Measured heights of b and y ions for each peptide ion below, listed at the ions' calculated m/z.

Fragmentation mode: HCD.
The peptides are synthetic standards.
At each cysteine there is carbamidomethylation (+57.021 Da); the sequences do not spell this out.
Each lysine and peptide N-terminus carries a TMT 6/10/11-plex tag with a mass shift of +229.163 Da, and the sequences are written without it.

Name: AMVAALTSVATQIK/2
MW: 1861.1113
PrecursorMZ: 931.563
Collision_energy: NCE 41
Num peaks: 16
301.207 559 b1
376.276 999 y1
432.248 839 b2
489.360 330 y2
531.316 609 b3
602.353 629 b4
617.418 160 y3
673.390 649 b5
718.466 280 y4
786.474 320 b6
789.503 430 y5
887.522 140 b7
975.604 80 y7
1073.623 170 b9
1076.651 110 y8
1144.660 130 b10

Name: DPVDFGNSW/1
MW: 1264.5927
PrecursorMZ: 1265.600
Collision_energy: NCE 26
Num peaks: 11
345.197 420 b1
442.250 30 b2
541.318 270 b3
610.262 20 y5
656.345 999 b4
725.289 20 y6
803.414 310 b5
860.435 140 b6
921.410 380 y8
974.478 320 b7
1061.510 350 b8

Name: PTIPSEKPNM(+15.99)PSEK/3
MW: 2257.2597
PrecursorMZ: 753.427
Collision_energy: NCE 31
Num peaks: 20
376.276 243 y1
428.271 297 b2
505.318 81 y2
524.271 108 y7++
541.355 864 b3
606.374 864 b7++
654.900 54 b8++
689.403 702 y4
702.900 243 y8++
711.922 270 b9++
725.440 27 b5
785.439 351 b10++
836.439 81 y5
854.482 270 b6
859.463 999 y11++
916.005 108 y12++
942.003 108 b13++
966.529 81 y13++
1047.534 270 y7
1211.740 108 b7

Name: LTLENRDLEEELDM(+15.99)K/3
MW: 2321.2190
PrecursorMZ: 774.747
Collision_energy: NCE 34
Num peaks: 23
262.159 24 y2++
343.254 440 b1
376.276 452 y1
444.302 226 b2
478.790 143 b6++
523.311 345 y2
536.303 511 b7++
557.386 202 b3
592.845 71 b8++
638.338 107 y3
657.367 428 b9++
686.429 511 b4
721.888 392 b10++
751.422 71 y4
786.409 547 b11++
800.472 95 b5
818.906 131 y11++
842.951 202 b12++
880.465 59 y5
900.465 999 b13++
990.493 59 y14++
1009.507 59 y6
1313.726 24 b9